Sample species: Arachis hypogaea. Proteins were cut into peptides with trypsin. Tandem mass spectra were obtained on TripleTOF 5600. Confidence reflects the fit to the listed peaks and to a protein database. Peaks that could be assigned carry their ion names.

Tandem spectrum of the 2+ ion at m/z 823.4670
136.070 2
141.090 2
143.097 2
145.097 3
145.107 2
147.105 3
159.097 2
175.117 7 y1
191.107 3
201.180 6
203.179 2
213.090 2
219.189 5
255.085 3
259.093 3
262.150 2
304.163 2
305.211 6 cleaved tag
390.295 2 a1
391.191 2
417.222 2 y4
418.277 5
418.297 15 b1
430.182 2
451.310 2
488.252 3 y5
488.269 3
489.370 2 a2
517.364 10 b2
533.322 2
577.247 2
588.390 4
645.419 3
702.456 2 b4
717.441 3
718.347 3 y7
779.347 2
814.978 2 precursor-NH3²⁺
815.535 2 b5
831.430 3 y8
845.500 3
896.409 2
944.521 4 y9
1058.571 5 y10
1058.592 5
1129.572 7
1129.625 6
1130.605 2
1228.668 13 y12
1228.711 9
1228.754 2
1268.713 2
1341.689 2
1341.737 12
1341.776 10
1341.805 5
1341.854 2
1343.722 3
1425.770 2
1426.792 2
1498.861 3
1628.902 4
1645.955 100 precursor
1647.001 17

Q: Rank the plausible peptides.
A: [iTRAQ8plex]-LVANLITEAGANR, probability 99%

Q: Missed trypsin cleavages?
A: No missed cleavages.

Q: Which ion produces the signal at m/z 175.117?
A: Identity of m/z 175.117: y1 - the last residue (R), charge 1+.